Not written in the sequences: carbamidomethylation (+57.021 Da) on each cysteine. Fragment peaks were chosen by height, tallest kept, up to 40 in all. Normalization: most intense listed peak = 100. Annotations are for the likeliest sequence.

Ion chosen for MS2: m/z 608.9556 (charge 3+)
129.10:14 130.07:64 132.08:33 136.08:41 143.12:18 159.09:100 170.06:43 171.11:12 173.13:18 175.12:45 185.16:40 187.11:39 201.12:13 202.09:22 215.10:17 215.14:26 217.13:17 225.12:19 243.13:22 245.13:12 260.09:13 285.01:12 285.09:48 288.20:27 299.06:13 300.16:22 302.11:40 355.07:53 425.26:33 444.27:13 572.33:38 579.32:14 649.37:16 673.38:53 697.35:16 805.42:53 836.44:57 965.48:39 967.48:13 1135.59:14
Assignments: y1 175.12, y2 288.20, y3 425.26, y4 572.33, y5 673.38, y6 836.44, y7 965.48, y9 1135.59, b2 302.11, internal GL-28 143.12, internal GL 171.11, internal VS 187.11, internal DV 215.10, internal LE-28 215.14, internal LE-18 225.12, internal LE 243.13, internal SDG 260.09, internal GLE 300.16, Imm-Y 136.08, Imm-W 159.09
What it could be:
* WDVSSDGLEYTFHLR 0.99
Formula: C83H117N21O26; Calculated mass: 1823.8479 Da; Share of listed intensity explained: 56%; Bonds covered: 9 of 14; Neutral mass: 1823.845 Da; Residues the ladder does not order: W1-D2, V3-D6, G7-L8

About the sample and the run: Proteins were digested with trypsin. Run on Q Exactive, fragmented with HCD.